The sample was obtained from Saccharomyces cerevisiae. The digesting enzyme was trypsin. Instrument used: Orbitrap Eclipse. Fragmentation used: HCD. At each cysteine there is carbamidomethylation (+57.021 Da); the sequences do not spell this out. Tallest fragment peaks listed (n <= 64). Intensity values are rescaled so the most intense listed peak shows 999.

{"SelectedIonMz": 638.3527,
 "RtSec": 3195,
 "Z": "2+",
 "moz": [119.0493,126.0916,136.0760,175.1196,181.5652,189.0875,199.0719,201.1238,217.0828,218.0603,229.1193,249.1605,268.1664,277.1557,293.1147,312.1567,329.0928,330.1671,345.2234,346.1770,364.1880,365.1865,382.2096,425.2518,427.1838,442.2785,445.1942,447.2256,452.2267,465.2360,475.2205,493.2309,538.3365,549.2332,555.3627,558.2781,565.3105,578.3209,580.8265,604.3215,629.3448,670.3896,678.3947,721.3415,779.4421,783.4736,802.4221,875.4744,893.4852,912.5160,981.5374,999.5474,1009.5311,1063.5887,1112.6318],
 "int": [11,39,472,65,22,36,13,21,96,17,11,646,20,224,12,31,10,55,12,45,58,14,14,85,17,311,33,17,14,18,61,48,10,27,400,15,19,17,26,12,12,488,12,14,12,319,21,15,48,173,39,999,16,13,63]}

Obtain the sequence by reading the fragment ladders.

The neutral mass is 1274.691 Da for the 2+ precursor at m/z 638.3527.

y series, read from the C-terminus, starting from water plus a proton (19.018):
y1 175.1196: +156.1018 = R
y(n) 345.2234: +170.1038 = a mass that would fit A + V, or G + L/I
y(n) 442.2785: +97.0551 = P
y(n) 555.3627: +113.0842 = L/I
y(n) 670.3896: +115.0269 = D
y(n) 783.4736: +113.0840 = L/I
y(n) 912.5160: +129.0424 = E
y(n) 999.5474: +87.0314 = S
y(n) 1112.6318: +113.0844 = L/I
Gap from the last y ion to MH+: 163.07 = Y

Stepping through the b ions from the N-terminus, beginning from a proton (1.007):
b2 277.1557: +276.1484 = a mass that would fit L/I + Y
b3 364.1880: +87.0323 = S
b4 493.2309: +129.0429 = E
b6 721.3415: +228.1106 = a mass that would fit D + L/I, or E + V, or M + P

These singly charged ions give only part of the sequence: YLSELDLP[170.1038]R. L is written for L/I.

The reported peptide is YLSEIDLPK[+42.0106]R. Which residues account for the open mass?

170.1038 Da is K[+42.0106], whose residues add up to 170.106.
The peptide's calculated mass is 1274.687 Da.

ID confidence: near certain, 99%
Fragment ions:
| m/z | ion |
|---|---|
| 126.0916 | Imm-K(ac)-NH3 |
| 136.0760 | Imm-Y |
| 175.1196 | y1 |
| 189.0875 | internal SE-CO |
| 199.0719 | internal SE-H2O |
| 201.1238 | internal LS |
| 217.0828 | internal SE |
| 229.1193 | internal ID |
| 249.1605 | a2 |
| 268.1664 | internal PK[+42.0106] |
| 277.1557 | b2 |
| 312.1567 | internal LSE-H2O |
| 330.1671 | internal LSE |
| 345.2234 | y2 |
| 346.1770 | b3-H2O |
| 364.1880 | b3 |
| 425.2518 | y3-NH3 |
| 442.2785 | y3 |
| 445.1942 | internal SEID |
| 465.2360 | a4 |
| 475.2205 | b4-H2O |
| 493.2309 | b4 |
| 538.3365 | y4-NH3 |
| 555.3627 | y4 |
| 629.3448 | parent-H2O++ |
| 670.3896 | y5 |
| 721.3415 | b6 |
| 783.4736 | y6 |
| 912.5160 | y7 |
| 981.5374 | y8-H2O |
| 999.5474 | y8 |
| 1112.6318 | y9 |